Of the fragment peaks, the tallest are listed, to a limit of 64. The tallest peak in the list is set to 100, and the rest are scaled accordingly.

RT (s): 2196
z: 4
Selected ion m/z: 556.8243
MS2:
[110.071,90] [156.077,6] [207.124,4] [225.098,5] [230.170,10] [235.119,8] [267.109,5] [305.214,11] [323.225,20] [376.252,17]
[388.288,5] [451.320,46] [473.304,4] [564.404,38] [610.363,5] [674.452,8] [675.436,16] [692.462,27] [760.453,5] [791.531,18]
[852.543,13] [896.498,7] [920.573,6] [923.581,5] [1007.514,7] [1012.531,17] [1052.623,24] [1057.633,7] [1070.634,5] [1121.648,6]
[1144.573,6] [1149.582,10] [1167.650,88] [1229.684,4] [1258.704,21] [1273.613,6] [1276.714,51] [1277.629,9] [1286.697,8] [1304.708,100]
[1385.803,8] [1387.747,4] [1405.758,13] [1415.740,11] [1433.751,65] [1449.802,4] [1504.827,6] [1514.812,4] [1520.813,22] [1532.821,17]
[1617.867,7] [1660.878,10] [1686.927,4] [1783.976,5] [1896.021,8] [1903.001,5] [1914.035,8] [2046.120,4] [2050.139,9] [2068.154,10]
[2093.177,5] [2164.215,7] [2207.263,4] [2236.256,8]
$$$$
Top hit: [TMTpro]-K[TMTpro]DAEN[Deamidated]HEVQLK[TMTpro]
Reliability: secure, 99%
Modifications: a TMTpro tag on the N-terminus, a TMTpro tag on K1, deamidation on N5 and a TMTpro tag on K11
Formula: C79[13C]21H165N19[15N]6O30
Intensity explained: 69%
Cleavages seen: 9 of 10
Organism: Rattus norvegicus
Assigned peaks: 451.320 = y1 +K[TMTpro]; 564.404 = y2 +L; 692.462 = y3 +Q; 791.531 = y4 +V; 920.573 = y5 +E; 1057.633 = y6 +H; 852.543 = b2 +[TMTpro]-K[TMTpro]D; 923.581 = b3 +A; 1052.623 = b4 +E; 1167.650 = b5 +N[Deamidated]; 1304.708 = b6 +H; 1433.751 = b7 +E; 1532.821 = b8 +V; 1660.878 = b9 +Q; 674.452 = y3-H2O; 675.436 = y3-NH3; 1286.697 = b6-H2O; 1415.740 = b7-H2O; 1514.812 = b8-H2O; 1276.714 = a6; 1405.758 = a7; 1504.827 = a8; 267.109 = internal HE; 110.071 = H immonium; 305.214 = intact tag

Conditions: Species: Rattus norvegicus. Recorded for this sample: material: hippocampus; time: young adult (8 weeks old at start); tmt mix: ethanol gavage and water gavage rats; fraction: 23. The proteins had been digested by trypsin. Spectra from Q Exactive HF.